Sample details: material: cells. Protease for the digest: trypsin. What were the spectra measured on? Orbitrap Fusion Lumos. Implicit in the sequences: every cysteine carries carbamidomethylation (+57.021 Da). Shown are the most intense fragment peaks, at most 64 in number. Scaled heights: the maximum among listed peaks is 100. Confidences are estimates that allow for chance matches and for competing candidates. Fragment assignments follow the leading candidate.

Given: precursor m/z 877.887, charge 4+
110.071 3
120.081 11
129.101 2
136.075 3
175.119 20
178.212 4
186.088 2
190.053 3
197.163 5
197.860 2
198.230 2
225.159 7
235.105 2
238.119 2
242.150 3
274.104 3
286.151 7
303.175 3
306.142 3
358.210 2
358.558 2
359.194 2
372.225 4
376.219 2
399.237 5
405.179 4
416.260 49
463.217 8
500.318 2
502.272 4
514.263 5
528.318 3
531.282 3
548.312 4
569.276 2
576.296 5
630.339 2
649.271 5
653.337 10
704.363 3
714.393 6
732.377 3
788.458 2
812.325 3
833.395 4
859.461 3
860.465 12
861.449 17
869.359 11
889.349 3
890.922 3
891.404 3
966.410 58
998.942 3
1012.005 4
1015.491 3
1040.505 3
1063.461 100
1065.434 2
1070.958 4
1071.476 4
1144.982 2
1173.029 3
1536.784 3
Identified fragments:
175.119	y1
649.271	y6
812.325	y7
869.359	y8
966.410	y9
1063.461	y10
528.318	b5
714.393	b6
1040.505	b9
998.942	b19^2
1070.958	b21^2
1173.029	b23^2
500.318	a5
186.088	internal GQ
242.150	internal QI
306.142	internal FGT
405.179	internal EGAF
110.071	imm. H
120.081	imm. F
136.075	imm. Y
Putative peptide: KTGQIWPNDGEGAFHGDADGSFGTPPGYGCAADR [good, 90%]
Chemical formula: C151H214N44O52S
Theoretical neutral mass: 3507.5174 Da
Matched intensity: 53%
Bond coverage: 12 of 33
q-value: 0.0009
Order not shown by the fragments: K1-I5, P7-D9, G10-D19, G20-S21, F22-G23, G29-D33